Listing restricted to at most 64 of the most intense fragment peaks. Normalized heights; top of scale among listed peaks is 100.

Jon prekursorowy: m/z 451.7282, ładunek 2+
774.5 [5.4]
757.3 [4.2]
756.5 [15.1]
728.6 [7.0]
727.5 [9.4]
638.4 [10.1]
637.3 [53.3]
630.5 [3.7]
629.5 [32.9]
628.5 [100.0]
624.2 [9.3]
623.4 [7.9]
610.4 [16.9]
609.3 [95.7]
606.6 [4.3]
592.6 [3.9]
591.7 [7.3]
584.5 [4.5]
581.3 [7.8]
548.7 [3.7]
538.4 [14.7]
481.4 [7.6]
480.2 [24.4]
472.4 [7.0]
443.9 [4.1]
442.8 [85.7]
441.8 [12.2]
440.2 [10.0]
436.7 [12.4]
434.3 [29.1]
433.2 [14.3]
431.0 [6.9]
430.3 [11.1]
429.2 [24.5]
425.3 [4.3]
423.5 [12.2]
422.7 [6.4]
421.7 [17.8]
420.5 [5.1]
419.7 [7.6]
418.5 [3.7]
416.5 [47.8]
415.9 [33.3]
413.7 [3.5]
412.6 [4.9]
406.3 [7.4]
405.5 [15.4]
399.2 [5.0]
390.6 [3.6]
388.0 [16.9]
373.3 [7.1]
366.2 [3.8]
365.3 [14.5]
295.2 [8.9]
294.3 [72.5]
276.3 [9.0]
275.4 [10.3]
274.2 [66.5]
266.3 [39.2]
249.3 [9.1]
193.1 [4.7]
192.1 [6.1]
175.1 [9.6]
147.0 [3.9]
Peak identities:
294.3	y(2)
423.5	y(3)
538.4	y(4)
637.3	y(5)
774.5	y(6)
388.0	y(6)^2
266.3	b(2)
365.3	b(3)
480.2	b(4)
609.3	b(5)
756.5	b(6)
442.8	precursor-H2O^2
366.2	b(3) iso1
481.4	b(4) iso1
610.4	b(5) iso1
638.4	y(5) iso1
757.3	b(6) iso1
Proposed peptide: (cam)-AHVDEFK
Assignment confidence: 0.75
Next best: AH(cam)VDEFK 0.15
Protein's organism: Mus musculus

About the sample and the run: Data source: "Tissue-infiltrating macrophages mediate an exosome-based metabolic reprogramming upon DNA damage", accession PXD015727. Organism(s): Mus musculus. The sample: run type: fraction series; material: bone marrow-derived macrophage conditioned medium; medium: serum-free medium; time: 24 hours culture; extract: SDS-PAGE gel slices, in-gel trypsin digest. The proteins were cleaved with trypsin. Which instrument? LTQ Orbitrap. Expect fragment mass errors of up to 0.5 m/z.